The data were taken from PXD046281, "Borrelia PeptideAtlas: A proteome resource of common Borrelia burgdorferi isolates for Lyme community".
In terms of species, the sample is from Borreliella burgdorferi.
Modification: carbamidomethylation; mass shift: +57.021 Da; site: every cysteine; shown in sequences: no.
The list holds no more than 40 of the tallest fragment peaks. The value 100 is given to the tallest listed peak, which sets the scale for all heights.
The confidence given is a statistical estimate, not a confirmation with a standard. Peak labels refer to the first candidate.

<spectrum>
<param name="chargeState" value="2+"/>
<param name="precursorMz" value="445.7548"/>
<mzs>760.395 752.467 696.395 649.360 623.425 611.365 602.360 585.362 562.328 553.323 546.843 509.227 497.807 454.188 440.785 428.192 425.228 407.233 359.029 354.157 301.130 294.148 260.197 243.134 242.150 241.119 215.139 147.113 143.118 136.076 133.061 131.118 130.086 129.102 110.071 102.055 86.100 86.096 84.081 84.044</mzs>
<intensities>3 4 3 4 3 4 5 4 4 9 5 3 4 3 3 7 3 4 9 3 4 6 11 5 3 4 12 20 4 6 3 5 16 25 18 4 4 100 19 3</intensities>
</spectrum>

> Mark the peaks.
147.11: y1, 294.15: y2, 407.23: y3, 649.36: y5, 242.15: b2, 129.10: y1-H2O, 130.09: y1-NH3, 585.36: y5-CH4SO, 760.40: y6-NH3, 215.14: internal EI-CO, 243.13: internal EI, 84.04: E-H2O immonium, 84.08: K-NH3 immonium, 86.10: L/I immonium, 102.06: E immonium

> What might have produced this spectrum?
IQEIIM[Oxidation]K
Probability: 99%
Not ruled out: none in contention

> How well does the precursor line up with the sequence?
theoretical_mz=445.7544; error=+0.8 ppm.

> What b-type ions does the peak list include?
b2.

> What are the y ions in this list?
y1, y2, y3 and y5.

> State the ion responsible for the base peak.
Identity of m/z 86.096: L/I immonium - the immonium ion of leucine or isoleucine.